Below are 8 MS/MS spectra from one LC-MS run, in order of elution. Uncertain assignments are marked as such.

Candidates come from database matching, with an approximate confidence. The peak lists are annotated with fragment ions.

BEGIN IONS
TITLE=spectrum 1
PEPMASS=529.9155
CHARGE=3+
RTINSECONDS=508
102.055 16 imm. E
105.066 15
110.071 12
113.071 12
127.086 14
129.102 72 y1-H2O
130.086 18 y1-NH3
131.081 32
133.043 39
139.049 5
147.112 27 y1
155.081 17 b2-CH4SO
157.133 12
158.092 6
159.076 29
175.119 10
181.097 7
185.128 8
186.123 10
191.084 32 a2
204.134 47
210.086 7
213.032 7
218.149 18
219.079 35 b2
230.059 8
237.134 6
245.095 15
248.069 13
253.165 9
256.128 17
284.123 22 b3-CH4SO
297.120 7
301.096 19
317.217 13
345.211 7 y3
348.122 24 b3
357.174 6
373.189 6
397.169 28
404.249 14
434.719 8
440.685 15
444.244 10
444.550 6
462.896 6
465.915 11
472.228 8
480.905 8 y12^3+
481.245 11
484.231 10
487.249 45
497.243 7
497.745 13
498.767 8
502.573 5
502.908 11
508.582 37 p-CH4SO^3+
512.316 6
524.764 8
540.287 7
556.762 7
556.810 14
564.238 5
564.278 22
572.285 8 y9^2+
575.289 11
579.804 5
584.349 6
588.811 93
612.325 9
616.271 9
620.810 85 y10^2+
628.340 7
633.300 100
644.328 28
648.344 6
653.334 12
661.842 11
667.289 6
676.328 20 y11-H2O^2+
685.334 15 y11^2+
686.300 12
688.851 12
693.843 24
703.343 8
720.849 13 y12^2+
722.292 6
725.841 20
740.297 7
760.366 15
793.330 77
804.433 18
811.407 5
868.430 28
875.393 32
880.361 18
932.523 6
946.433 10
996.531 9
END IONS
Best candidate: M[Oxidation]AEPM[Dioxidation]KGYMRPTK [0.45] / M[Oxidation]AEPMKGYM[Dioxidation]RPTK [0.40]
These differ only in where the modification sits.

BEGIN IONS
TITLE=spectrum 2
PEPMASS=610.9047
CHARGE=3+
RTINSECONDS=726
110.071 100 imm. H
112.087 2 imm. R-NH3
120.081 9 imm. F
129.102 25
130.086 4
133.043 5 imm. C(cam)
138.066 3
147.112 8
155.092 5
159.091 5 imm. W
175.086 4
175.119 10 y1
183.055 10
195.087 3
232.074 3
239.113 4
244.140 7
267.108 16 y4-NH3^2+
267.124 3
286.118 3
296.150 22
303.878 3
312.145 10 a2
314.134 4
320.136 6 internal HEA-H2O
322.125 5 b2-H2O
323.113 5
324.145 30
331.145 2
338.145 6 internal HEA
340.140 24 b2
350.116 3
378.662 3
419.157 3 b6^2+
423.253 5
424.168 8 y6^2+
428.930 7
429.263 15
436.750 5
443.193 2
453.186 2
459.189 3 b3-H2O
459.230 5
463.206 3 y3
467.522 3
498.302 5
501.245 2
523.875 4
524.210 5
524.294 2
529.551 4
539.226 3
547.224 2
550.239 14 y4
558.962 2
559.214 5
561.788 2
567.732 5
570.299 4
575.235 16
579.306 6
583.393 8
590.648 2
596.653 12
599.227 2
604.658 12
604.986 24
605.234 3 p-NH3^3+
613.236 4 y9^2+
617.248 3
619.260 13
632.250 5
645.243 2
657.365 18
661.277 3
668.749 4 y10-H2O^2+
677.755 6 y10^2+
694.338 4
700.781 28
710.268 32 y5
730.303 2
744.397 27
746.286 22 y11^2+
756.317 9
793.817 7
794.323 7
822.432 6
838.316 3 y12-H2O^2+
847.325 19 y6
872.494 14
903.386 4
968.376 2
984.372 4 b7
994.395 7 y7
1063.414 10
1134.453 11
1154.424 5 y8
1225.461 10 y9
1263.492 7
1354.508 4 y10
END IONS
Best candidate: HW[Oxidation]HEAC[Carbamidomethyl]FHC[Carbamidomethyl]SQC[Carbamidomethyl]R [0.75]

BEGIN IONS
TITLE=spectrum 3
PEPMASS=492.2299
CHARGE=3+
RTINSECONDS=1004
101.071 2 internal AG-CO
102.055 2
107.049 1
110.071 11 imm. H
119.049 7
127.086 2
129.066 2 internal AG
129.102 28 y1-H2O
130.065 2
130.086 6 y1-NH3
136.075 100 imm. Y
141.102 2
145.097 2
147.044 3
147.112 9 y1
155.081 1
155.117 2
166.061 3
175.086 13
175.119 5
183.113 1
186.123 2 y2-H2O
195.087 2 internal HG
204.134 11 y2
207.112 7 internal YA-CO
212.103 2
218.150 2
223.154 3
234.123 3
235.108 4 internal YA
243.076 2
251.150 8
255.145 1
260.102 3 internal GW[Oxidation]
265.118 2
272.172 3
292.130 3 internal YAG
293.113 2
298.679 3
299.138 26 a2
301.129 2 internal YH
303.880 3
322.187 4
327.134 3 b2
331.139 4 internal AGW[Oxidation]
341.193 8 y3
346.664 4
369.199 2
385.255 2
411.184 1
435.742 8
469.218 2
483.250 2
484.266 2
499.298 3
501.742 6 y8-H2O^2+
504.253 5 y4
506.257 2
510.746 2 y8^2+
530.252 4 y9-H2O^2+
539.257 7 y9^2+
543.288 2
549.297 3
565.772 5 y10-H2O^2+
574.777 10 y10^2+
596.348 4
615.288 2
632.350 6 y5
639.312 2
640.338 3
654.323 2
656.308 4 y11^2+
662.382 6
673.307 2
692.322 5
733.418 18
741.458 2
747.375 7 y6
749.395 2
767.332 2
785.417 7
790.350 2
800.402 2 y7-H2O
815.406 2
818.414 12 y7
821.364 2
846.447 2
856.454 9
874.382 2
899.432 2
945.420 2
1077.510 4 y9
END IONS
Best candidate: YYAGW[Oxidation]ADKYHGK [0.90]
Precursor mass error: +0.1 ppm
Matched intensity: 61%
Bond coverage: 11 of 11
Residues whose order the peaks leave open: none

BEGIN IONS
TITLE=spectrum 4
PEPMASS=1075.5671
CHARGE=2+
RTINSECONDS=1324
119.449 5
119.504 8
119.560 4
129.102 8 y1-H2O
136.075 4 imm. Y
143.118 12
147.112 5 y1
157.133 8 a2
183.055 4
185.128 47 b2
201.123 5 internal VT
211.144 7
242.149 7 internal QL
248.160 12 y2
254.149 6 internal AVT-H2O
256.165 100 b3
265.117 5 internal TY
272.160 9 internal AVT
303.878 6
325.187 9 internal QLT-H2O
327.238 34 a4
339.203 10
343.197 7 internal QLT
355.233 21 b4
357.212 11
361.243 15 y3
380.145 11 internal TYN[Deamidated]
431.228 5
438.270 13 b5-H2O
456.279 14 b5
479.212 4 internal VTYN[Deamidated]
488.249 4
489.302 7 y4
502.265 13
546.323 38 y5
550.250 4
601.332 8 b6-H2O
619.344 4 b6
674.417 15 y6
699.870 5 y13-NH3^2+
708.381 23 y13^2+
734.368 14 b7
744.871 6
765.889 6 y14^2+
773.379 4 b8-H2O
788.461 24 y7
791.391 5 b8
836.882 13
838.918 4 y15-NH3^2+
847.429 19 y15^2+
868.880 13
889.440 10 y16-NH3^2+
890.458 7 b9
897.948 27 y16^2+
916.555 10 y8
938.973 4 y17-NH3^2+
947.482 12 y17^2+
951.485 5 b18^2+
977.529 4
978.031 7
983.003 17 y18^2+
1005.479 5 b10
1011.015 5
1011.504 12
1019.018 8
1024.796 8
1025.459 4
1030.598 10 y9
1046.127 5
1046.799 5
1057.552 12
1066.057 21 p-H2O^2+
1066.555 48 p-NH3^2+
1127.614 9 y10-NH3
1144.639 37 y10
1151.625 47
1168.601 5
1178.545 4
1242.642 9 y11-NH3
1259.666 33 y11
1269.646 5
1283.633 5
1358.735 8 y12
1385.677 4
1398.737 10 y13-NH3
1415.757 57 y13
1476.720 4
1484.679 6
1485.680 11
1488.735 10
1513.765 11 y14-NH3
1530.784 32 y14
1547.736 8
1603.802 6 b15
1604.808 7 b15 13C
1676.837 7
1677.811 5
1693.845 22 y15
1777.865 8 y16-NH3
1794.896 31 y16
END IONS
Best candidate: LAAVTYN[Deamidated]GVDNNKNKGQLTK with an M+1 precursor [0.90]
Matched intensity: 75%
Bond coverage: 18 of 19
Residues whose order the peaks leave open: L1-A2

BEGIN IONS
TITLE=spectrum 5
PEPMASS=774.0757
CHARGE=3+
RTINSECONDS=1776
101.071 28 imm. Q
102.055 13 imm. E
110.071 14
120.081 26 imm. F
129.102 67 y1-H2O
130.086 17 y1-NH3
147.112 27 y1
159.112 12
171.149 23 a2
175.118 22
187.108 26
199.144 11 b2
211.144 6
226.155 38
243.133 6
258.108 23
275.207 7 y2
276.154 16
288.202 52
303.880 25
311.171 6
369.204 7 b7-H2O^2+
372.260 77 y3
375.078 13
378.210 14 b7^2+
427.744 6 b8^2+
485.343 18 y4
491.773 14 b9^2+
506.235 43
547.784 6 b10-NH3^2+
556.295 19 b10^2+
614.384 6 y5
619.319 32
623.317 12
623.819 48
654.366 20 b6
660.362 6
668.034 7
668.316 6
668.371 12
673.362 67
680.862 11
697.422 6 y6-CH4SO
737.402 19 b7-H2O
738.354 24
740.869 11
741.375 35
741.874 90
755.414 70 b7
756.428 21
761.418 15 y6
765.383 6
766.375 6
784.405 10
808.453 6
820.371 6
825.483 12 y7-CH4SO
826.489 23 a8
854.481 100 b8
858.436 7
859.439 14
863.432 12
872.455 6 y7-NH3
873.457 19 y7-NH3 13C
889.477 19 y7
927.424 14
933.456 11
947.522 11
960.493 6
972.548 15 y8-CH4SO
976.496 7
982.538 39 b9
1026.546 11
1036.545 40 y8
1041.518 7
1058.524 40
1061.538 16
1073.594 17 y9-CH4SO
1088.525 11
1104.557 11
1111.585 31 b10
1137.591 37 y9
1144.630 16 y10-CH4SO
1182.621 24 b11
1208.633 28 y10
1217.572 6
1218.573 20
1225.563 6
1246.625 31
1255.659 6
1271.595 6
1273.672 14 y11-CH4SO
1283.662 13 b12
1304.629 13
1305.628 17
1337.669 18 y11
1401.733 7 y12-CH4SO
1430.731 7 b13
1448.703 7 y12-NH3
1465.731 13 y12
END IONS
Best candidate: VVNRANTVQEATFQM[Oxidation]ELPKK with an M+1 precursor [0.99]
Matched intensity: 50%
Bond coverage: 15 of 19
Residues whose order the peaks leave open: N3-N6

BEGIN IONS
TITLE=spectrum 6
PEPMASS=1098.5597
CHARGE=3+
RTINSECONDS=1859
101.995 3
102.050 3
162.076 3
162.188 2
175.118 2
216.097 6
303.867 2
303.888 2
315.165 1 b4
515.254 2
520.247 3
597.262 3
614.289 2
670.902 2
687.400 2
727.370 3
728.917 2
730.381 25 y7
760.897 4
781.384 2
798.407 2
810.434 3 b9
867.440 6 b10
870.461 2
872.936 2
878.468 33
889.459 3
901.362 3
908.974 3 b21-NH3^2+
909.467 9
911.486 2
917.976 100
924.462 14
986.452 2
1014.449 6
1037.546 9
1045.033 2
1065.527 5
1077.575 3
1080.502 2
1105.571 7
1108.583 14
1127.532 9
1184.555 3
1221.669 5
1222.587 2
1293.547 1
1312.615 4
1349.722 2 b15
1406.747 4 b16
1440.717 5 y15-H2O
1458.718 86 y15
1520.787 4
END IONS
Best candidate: GSIGIPGMPGSPGLKGSPGSVGYPGSPGLPGEKGDK with an M+2 precursor [0.60]

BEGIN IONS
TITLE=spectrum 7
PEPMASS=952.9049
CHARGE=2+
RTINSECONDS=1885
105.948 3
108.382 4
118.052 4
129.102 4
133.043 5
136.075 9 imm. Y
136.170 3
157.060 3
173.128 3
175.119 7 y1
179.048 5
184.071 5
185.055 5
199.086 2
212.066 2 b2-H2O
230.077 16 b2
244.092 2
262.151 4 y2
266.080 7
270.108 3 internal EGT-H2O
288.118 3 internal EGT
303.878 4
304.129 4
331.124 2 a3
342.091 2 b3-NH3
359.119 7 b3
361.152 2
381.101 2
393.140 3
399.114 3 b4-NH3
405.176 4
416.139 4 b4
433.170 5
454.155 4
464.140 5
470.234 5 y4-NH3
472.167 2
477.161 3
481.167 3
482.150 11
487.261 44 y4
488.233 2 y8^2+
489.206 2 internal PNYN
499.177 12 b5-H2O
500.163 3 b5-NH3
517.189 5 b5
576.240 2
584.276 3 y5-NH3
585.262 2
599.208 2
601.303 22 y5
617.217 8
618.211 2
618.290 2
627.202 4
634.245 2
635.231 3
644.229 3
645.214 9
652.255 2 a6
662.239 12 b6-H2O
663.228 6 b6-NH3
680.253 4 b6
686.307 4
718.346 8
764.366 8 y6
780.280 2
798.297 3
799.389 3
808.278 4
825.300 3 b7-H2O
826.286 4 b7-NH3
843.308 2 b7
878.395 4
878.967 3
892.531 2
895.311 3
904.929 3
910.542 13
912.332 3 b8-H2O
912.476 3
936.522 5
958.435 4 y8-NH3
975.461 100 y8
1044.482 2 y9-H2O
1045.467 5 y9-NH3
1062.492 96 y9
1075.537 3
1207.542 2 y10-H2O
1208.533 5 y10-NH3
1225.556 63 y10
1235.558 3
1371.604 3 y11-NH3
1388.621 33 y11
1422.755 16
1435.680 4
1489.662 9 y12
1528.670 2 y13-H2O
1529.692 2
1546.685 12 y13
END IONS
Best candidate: NN[Deamidated]EGTYYSPNYNPQSR [0.75] / N[Deamidated]NEGTYYSPNYNPQSR [0.20]
These differ only in where the modification sits.

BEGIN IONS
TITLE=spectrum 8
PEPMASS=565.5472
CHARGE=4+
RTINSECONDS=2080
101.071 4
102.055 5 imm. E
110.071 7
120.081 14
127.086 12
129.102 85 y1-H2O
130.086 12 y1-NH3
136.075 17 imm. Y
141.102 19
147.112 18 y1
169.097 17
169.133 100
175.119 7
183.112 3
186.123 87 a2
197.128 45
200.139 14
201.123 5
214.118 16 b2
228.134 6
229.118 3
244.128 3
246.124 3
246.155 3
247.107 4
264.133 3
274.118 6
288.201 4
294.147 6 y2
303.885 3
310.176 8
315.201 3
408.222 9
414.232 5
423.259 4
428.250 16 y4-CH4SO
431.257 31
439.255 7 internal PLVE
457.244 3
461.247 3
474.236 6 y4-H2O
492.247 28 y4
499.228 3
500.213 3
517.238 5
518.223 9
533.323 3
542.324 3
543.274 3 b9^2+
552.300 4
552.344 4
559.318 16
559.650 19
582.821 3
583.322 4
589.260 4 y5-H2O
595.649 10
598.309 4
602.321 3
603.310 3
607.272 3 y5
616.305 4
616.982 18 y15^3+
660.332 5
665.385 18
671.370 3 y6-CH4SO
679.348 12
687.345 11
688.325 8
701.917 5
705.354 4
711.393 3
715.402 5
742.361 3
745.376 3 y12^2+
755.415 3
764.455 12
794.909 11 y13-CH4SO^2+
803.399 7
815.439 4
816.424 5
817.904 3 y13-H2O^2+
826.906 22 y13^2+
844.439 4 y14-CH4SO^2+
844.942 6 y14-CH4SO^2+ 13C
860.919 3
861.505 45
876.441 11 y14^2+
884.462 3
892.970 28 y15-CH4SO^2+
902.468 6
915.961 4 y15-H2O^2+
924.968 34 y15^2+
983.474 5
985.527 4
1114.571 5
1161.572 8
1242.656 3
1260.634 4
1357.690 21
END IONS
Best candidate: NVPVPVYC[Carbamidomethyl]RPLVEKDPTM[Oxidation]K with an M+1 precursor [0.98]
Matched intensity: 41%
Bond coverage: 10 of 18
Residues whose order the peaks leave open: N1-V2, P3-V4, C8-R9, P10-K14, P16-T17

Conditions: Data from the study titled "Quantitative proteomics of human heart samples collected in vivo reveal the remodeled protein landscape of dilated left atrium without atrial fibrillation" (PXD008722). Sample organism: Homo sapiens. The sample: material: right atrium biopsy; clinical group: mitral valve regurgitation; fraction: 12. Proteolysis: trypsin. Spectra from Q Exactive, fragmentation method HCD.